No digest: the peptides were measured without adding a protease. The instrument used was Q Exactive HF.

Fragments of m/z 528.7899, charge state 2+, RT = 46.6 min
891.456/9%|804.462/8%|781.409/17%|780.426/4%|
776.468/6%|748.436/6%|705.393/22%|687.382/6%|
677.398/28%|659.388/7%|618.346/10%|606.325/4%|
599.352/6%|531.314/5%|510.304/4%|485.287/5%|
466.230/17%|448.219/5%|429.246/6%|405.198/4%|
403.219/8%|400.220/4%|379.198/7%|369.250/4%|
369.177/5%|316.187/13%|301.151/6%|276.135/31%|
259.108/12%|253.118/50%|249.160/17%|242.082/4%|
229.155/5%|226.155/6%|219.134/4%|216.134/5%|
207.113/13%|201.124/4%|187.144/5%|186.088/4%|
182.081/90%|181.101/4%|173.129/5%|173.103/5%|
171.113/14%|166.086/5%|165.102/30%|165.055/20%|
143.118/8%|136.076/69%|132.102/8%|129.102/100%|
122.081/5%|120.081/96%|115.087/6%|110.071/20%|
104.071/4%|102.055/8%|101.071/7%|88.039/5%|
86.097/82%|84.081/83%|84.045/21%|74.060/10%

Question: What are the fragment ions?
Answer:
- y(1), 182.081
- K-NH3 immonium, 84.081
- L/I immonium, 86.097
- Y immonium, 136.076
- y(2), 253.118
- a(6), 677.398
- b(6), 705.393
- a(2), 249.160
- b(7), 804.462
- b(8)-H2O^2, 429.246
- int. NSV, 301.151
- b(6)-H2O, 687.382
- a(7), 776.468
- int. NSVV, 400.220
- b(5), 606.325
- y(7), 780.426

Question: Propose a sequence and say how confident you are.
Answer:
1) YLKNSVVAY (99%)

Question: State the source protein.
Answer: Transcriptional adapter 1 (TADA1, Q96BN2, Homo sapiens), residues 217 to 225.

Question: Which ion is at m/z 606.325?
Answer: Ion b(5) is the peak at m/z 606.325: the first 5 residues (YLKNS), charge 1+.